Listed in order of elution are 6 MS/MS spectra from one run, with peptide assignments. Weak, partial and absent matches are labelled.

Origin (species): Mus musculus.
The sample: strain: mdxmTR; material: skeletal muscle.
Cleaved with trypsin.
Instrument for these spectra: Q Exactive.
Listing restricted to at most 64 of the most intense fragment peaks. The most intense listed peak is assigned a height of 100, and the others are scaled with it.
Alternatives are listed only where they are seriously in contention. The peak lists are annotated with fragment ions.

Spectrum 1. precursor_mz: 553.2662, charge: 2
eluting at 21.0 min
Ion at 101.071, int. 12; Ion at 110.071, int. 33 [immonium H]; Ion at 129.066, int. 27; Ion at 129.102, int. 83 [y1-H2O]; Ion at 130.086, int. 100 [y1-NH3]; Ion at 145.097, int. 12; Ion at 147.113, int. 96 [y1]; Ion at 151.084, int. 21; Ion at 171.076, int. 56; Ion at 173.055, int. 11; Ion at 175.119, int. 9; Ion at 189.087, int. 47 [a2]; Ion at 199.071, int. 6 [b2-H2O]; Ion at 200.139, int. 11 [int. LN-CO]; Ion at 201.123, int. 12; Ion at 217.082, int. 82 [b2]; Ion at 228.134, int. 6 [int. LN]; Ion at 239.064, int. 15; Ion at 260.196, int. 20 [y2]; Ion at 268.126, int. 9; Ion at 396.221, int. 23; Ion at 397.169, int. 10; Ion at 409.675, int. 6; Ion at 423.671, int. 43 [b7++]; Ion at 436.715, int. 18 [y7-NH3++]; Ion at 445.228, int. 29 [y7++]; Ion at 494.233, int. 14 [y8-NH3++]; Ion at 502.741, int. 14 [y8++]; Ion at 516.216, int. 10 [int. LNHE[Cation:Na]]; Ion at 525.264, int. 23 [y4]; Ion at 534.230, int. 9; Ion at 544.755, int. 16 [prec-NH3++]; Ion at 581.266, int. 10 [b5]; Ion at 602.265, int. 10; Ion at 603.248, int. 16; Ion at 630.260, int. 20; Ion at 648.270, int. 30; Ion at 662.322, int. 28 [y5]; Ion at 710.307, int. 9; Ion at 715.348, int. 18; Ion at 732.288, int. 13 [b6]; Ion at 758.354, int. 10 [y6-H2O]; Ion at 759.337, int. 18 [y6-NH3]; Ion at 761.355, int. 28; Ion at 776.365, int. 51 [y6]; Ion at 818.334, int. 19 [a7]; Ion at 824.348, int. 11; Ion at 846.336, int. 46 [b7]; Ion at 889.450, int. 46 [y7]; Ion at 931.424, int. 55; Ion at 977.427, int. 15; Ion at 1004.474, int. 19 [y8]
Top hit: TDLNHENLK + a sodium ion in place of a proton (+21.982 Da) (site open)
Reliability: high, 90%
Could also be: -

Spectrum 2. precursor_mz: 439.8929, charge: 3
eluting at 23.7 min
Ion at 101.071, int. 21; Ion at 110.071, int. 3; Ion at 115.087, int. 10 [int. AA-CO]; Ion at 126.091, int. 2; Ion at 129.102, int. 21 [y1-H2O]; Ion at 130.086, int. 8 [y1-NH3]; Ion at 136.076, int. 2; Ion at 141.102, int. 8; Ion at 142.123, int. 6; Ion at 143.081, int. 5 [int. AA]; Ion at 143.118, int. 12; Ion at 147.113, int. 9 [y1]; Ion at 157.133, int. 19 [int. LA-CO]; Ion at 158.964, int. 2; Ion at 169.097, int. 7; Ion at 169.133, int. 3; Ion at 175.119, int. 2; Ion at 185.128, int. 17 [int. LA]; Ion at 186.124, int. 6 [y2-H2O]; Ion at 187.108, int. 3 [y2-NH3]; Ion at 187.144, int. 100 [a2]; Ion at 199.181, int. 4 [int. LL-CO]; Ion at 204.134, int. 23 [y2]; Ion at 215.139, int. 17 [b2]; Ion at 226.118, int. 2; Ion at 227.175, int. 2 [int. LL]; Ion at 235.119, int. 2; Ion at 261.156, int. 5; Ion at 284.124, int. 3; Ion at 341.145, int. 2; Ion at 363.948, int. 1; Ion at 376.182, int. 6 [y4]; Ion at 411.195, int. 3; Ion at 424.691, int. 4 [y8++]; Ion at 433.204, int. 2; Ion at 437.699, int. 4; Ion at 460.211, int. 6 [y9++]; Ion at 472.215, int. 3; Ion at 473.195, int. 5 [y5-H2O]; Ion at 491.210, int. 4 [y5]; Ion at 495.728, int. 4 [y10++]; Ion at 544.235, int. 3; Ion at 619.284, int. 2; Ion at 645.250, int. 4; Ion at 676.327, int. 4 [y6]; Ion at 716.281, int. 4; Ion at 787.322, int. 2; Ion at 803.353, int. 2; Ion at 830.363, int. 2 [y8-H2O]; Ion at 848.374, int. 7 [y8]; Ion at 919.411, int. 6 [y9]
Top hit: TLLAAGDK[Carbamidomethyl]DGDGK
Reliability: low, 50%
Could also be: TLLAAGD[Carbamidomethyl]KDGDGK [very low, 15%]; TLLAAGDKDGD[Carbamidomethyl]GK [very low, 10%]

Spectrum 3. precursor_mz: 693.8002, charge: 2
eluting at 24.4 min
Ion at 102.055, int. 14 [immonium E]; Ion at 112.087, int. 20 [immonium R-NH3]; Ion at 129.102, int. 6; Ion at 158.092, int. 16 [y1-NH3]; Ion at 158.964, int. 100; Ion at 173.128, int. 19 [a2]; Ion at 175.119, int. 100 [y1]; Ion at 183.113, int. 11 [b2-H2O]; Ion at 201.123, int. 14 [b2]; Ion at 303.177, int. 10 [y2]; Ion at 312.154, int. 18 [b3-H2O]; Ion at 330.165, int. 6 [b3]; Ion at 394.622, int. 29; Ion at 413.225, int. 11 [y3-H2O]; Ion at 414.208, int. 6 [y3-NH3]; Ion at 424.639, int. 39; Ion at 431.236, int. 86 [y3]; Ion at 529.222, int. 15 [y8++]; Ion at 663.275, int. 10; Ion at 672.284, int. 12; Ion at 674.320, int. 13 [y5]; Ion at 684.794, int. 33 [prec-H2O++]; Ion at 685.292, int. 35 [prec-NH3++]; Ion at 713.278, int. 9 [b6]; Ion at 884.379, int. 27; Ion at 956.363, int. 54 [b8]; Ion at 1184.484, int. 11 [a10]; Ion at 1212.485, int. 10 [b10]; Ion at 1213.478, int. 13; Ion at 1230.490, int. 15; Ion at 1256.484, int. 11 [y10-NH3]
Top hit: LSEMTEQDQQR + a sodium ion in place of a proton (+21.982 Da) (site open)
Reliability: high, 90%
Could also be: -

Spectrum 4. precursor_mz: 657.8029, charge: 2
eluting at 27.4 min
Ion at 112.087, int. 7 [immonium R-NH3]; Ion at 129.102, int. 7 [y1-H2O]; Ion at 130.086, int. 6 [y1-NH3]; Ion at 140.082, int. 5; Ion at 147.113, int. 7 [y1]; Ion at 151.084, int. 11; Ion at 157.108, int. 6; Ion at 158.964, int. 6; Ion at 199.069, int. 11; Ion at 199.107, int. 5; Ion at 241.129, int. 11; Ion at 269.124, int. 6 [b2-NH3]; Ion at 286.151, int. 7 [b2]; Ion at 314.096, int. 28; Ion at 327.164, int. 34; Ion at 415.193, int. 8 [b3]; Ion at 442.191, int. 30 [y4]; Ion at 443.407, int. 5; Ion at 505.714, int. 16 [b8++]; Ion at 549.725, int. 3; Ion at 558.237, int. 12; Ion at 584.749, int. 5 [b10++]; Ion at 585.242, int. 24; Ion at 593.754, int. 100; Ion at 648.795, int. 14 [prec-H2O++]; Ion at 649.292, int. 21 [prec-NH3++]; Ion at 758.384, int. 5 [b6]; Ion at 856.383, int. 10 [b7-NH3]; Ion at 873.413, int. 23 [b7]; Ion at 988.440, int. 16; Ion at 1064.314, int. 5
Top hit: REEMVLDDSAK + a sodium ion in place of a proton (+21.982 Da) (site open)
Reliability: high, 90%
Could also be: -

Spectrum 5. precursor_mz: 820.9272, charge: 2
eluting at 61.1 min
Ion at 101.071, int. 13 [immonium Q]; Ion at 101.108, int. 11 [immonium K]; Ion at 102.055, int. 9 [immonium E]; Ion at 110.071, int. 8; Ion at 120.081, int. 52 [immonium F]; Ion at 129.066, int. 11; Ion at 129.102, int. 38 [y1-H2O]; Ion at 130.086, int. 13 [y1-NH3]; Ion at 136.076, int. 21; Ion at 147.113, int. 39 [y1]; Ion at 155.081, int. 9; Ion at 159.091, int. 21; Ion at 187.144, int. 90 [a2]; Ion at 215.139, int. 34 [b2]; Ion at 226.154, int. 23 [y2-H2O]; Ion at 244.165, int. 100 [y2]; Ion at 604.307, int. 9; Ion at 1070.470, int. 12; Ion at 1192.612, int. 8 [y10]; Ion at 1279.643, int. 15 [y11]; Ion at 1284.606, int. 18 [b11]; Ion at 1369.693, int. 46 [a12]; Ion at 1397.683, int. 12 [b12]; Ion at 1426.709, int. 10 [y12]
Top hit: TLFSSQIEELNLPK and a sodium ion in place of a proton (+21.982 Da), position not fixed by the fragments
Reliability: low, 40%
Could also be: -

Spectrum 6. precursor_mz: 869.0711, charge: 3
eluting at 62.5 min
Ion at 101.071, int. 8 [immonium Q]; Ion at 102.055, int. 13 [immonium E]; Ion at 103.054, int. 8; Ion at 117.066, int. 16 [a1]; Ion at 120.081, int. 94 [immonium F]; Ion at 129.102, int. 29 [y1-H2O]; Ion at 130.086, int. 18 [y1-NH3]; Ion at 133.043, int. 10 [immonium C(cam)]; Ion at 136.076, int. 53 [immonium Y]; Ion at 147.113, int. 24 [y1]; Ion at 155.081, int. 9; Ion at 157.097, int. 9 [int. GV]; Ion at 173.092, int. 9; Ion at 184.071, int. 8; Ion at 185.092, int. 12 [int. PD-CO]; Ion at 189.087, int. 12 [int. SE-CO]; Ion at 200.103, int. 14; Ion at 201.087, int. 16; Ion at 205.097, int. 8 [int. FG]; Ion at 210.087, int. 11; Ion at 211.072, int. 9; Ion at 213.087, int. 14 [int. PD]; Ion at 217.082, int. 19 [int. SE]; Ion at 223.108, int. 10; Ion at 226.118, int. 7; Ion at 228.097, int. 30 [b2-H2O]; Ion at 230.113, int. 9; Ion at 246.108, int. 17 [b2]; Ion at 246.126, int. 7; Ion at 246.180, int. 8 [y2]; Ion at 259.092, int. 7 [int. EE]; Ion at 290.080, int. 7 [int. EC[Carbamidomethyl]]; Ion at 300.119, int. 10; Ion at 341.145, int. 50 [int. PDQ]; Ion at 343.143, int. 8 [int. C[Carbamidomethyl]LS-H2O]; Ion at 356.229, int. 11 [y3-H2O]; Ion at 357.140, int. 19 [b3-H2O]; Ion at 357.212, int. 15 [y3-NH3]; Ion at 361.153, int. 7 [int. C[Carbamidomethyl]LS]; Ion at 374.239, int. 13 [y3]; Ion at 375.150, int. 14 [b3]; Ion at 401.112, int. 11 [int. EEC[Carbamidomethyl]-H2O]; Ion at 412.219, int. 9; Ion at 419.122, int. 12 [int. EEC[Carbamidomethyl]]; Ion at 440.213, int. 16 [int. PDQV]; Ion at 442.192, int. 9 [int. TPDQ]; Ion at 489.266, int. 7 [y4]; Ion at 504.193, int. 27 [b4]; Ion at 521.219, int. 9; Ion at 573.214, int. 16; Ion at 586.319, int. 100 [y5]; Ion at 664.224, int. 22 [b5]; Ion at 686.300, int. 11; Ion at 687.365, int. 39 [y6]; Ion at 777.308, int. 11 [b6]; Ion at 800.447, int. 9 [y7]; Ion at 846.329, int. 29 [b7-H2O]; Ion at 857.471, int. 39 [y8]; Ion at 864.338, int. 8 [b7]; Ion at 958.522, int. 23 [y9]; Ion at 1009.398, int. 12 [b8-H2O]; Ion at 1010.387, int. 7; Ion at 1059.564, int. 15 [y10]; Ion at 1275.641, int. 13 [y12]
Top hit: [Carbamidomethyl]-STEEC[Carbamidomethyl]LSYFGVSETTGLTPDQVK
Reliability: moderate, 70%
Could also be: -